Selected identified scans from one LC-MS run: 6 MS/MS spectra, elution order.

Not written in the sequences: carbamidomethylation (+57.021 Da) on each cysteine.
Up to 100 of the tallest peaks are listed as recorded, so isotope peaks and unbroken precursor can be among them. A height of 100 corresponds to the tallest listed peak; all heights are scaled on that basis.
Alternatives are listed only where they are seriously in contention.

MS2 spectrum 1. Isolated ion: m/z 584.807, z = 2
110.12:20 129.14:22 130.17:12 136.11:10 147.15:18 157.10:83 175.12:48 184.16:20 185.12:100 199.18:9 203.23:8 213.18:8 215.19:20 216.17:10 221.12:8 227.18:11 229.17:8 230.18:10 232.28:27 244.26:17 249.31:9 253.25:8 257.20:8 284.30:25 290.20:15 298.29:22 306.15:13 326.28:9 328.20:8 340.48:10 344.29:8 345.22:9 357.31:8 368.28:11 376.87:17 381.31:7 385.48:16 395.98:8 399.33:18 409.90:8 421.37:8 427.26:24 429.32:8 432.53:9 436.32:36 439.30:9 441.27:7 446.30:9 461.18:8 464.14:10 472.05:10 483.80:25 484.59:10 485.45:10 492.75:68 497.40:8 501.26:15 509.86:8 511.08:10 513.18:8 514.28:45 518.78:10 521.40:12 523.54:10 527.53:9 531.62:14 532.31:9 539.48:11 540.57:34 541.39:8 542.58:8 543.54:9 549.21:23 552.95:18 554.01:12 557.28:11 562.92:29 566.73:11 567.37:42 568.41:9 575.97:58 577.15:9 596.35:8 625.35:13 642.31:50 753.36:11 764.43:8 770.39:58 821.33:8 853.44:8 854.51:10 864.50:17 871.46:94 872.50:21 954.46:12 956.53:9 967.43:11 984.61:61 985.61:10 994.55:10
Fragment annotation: [(175.12, "y1"), (290.20, "y2"), (427.26, "y3"), (514.28, "y4"), (642.31, "y5"), (770.39, "y6"), (871.46, "y7"), (436.32, "y7++"), (984.61, "y8"), (492.75, "y8++"), (185.12, "b2"), (298.29, "b3"), (399.33, "b4"), (994.55, "b9"), (625.35, "y5-NH3"), (753.36, "y6-NH3"), (853.44, "y7-H2O"), (381.31, "b4-H2O"), (157.10, "a2 or y1-H2O"), (575.97, "precursor-H2O++"), (110.12, "immonium H"), (872.50, "y7 13C"), (985.61, "y8 13C")]
Candidate: ALLTQQSHDR (0.99)
Molecular formula: C48H81N17O17 | Matched intensity: 48% | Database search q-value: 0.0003

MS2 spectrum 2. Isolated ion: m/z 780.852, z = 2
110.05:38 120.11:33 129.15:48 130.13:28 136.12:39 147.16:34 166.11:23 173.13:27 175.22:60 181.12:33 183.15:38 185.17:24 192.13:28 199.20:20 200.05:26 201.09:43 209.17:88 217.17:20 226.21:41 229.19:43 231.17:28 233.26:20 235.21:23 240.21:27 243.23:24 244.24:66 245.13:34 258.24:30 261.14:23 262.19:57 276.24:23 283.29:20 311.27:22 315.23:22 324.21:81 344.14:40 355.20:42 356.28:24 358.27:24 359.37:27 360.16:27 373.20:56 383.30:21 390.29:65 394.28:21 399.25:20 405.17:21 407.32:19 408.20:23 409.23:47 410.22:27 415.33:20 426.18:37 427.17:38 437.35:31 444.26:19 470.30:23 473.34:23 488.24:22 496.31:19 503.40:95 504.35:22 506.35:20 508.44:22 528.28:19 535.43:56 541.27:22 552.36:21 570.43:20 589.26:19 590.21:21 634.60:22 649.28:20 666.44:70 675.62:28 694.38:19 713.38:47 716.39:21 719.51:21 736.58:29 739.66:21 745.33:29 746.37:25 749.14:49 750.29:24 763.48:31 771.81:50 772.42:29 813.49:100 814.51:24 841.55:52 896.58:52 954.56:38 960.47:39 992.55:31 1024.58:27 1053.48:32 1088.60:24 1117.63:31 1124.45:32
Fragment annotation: [(175.22, "y1"), (262.19, "y2"), (390.29, "y3"), (503.40, "y4"), (666.44, "y5"), (813.49, "y6"), (407.32, "y6++"), (960.47, "y7"), (1088.60, "y8"), (229.19, "b2"), (344.14, "b3"), (473.34, "b4"), (201.09, "a2"), (771.81, "precursor-H2O++"), (120.11, "immonium F"), (136.12, "immonium Y"), (504.35, "y4 13C"), (814.51, "y6 13C")]
Candidate: IDDEQM(ox)FYLQSR (0.99)
Molecular formula: C67H101N17O24S | Matched intensity: 25% | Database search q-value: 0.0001

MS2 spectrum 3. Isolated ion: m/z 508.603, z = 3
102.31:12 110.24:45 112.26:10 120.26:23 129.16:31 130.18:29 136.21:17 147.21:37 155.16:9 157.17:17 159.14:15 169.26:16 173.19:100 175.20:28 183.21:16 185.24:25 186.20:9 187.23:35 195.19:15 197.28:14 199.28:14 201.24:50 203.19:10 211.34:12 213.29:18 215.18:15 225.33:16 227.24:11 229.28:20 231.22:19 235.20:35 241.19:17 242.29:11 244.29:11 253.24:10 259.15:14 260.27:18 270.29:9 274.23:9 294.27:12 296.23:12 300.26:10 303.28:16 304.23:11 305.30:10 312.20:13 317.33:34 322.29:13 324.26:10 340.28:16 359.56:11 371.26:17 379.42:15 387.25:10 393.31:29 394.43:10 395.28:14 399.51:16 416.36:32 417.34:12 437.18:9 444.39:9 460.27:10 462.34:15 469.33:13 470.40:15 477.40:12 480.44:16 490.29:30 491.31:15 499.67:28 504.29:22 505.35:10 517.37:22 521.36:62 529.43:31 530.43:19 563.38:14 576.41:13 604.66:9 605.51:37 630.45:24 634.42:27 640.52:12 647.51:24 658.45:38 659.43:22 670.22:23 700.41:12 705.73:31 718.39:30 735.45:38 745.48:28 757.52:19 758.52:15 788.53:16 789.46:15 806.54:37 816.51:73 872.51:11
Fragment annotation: [(175.20, "y1"), (322.29, "y2"), (393.31, "y3"), (521.36, "y4"), (634.42, "y5"), (735.45, "y6"), (806.54, "y7"), (235.20, "b2"), (718.39, "b7"), (157.17, "y1-H2O"), (504.29, "y4-NH3"), (490.29, "b5-H2O"), (294.27, "a3"), (110.24, "immonium H"), (394.43, "y3 13C"), (505.35, "y4-NH3 13C")]
Candidate: HPSGEPLATLQAFR (0.99)
Molecular formula: C68H106N20O20 | Matched intensity: 22% | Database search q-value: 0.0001

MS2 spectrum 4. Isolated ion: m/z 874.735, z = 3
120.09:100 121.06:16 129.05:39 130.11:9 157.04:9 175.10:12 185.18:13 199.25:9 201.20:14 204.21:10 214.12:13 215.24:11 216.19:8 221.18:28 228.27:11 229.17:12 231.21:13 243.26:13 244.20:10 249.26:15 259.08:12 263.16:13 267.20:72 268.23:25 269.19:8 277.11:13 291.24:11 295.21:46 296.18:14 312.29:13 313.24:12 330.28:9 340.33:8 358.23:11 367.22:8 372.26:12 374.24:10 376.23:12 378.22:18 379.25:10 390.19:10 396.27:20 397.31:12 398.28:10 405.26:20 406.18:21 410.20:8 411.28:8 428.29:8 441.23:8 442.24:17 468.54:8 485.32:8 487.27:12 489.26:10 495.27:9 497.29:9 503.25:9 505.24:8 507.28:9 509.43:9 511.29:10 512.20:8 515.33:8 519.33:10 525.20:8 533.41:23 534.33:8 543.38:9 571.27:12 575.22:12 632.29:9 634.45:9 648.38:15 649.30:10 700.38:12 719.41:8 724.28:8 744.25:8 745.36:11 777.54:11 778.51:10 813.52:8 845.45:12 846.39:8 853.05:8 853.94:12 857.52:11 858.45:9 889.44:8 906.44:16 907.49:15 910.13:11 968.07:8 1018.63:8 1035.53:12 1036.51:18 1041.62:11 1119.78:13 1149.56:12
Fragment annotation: [(204.21, "y2"), (291.24, "y3"), (405.26, "y4"), (533.41, "y5"), (648.38, "y6"), (777.54, "y7"), (906.44, "y8"), (1035.53, "y9"), (853.05, "y15++"), (295.21, "b2"), (396.27, "b3"), (543.38, "b4"), (129.05, "y1-H2O"), (889.44, "y8-NH3"), (378.22, "b3-H2O"), (267.20, "a2"), (120.09, "immonium F"), (534.33, "y5 13C")]
Candidate: FFTFM(ox)DIEEINALEEEDKNSGK (0.99)
Molecular formula: C115H172N26O42S | Matched intensity: 33% | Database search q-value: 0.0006

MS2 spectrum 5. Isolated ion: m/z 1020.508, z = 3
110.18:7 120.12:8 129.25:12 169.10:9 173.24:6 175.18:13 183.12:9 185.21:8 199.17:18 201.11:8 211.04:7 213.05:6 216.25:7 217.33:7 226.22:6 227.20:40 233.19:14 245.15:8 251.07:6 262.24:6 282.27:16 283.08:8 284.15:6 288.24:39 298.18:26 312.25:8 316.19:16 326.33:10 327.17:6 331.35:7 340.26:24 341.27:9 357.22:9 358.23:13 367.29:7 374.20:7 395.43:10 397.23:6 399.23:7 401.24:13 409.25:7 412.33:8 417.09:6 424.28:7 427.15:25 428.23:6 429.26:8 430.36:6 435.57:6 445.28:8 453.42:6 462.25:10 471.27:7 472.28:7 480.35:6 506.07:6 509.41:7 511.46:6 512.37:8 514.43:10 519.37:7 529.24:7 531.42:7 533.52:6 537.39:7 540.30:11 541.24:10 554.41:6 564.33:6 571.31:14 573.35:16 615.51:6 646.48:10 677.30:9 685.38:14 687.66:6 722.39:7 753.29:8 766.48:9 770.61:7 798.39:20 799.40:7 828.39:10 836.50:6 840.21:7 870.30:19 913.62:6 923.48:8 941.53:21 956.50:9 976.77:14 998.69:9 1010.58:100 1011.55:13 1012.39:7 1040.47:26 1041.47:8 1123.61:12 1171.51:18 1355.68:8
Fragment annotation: [(175.18, "y1"), (288.24, "y2"), (571.31, "y5"), (685.38, "y6"), (798.39, "y7"), (913.62, "y8"), (1123.61, "y10"), (251.07, "b2"), (870.30, "b8"), (941.53, "b9"), (471.27, "b9++"), (1040.47, "b10"), (1171.51, "b11"), (766.48, "y14-H2O++"), (233.19, "b2-H2O"), (753.29, "b7-H2O"), (923.48, "b9-H2O"), (1010.58, "y9 or y18++"), (110.18, "immonium H"), (799.40, "y7 13C"), (1041.47, "b10 13C")]
Candidate: IHTSACTVAVMPELPEAELPDINPADLR (0.90)
Molecular formula: C132H215N35O44S2 | Matched intensity: 34% | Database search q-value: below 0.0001

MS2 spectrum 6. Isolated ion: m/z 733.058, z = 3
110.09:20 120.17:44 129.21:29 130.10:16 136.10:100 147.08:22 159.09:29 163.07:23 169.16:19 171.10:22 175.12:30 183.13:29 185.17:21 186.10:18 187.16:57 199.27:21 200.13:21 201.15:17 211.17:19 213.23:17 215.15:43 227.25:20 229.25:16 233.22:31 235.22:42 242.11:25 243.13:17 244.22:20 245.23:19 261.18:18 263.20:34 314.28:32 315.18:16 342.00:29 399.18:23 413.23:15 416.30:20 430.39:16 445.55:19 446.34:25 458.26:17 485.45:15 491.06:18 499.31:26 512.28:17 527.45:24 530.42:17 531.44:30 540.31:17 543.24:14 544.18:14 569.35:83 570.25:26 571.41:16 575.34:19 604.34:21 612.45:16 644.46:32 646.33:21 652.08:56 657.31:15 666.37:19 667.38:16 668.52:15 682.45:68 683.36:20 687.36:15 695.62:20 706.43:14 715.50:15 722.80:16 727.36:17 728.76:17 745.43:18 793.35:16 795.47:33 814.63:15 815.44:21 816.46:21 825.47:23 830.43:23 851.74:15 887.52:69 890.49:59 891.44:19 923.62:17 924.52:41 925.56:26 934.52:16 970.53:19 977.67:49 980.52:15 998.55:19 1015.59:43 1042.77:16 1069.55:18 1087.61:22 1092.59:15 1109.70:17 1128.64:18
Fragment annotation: [(175.12, "y1"), (416.30, "y3"), (531.44, "y4"), (644.46, "y5"), (830.43, "y6"), (887.52, "y7"), (1015.59, "y8"), (1128.64, "y9"), (215.15, "b2"), (314.28, "b3"), (612.45, "b6"), (970.53, "b9"), (1069.55, "b10"), (998.55, "y8-NH3"), (187.16, "a2"), (159.09, "immonium W")]
Candidate: TLVINADENVLQGWLDLQR (0.99)
Molecular formula: C97H157N27O31 | Matched intensity: 20% | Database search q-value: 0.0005

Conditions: The sample: organism: Salmonella enterica serovar Typhimurium; material: cells; medium: M9CA medium with glucose. Cleavage enzyme: trypsin. The experiment used Orbitrap Fusion Lumos as its mass spectrometer. The fragment scans are low resolution (about ±0.5 m/z).